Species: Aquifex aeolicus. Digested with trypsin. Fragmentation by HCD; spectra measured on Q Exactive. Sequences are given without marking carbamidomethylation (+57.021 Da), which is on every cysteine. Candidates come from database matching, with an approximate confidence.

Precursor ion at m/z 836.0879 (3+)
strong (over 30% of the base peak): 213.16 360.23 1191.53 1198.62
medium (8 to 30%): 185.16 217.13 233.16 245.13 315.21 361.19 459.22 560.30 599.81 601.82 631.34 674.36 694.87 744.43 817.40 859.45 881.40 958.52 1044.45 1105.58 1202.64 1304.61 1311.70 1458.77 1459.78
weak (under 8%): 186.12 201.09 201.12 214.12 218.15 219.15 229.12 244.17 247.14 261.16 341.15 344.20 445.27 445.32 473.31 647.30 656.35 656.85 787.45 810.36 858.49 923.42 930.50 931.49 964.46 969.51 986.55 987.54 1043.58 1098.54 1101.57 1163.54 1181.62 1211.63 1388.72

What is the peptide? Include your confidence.
AELEETHAYFIPFVDIADGQLK
Assignment confidence: high

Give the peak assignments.
m/z 1191.53: b10
m/z 1304.61: b11
m/z 1202.64: y11
m/z 859.45: y8
m/z 631.34: y6
m/z 560.30: y5
m/z 958.52: y9
m/z 459.22: PFVD internal
m/z 881.40: b8
m/z 601.82: y11^2
m/z 744.43: y7
m/z 1105.58: y10
m/z 344.20: PFV internal
m/z 1163.54: a10
m/z 810.36: b7
m/z 201.09: b2
Further peaks fit a co-eluting peptide: IVFLPDQALGNWVAK [z=2] - b2 213.16, y2 218.15, b3 360.23, b4 473.31, y6 674.36, y7 787.45, y8 858.49, y10 1101.57, y11 1198.62, y12 1311.70, y13 1458.77